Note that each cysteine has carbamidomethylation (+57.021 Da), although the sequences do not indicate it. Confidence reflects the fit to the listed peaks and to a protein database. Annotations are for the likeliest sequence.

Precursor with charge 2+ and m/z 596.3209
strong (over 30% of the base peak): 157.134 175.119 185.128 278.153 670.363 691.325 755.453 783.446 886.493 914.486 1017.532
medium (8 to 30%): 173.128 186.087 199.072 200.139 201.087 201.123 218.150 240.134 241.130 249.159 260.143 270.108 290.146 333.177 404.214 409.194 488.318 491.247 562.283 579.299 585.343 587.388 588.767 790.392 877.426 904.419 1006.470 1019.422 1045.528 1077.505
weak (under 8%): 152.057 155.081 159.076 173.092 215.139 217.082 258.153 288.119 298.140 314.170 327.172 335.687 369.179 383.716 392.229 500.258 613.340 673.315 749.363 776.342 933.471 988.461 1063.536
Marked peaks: 278.153 y2 +MK; 409.194 y3 +M; 579.299 y5 +GL; 258.153 b2 +TR; 500.258 b4 +QN; 613.340 b5 +L; 670.363 b6 +G; 335.687 b6++; 783.446 b7 +L; 392.229 b7++; 914.486 b8 +M; 1045.528 b9 +M; 260.143 y2-H2O; 241.130 b2-NH3; 327.172 b6-NH3++; 383.716 b7-NH3++; 585.343 a5; 755.453 a7; 886.493 a8; 1017.532 a9
Peptide call: TRQNLGLMMK
Match probability: 99%
Lower-ranked matches: nothing close
Matched intensity: 49% | Residues whose order the peaks leave open: T1-R2, Q3-N4

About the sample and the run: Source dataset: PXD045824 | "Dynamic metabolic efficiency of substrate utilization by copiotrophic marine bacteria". The study's record names Alteromonas macleodii and Ruegeria pomeroyi DSS-3. The sample: strain: DSS-3; material: cells; medium: glucose + acetate. The digest was prepared with trypsin. What were the spectra measured on? Orbitrap Fusion.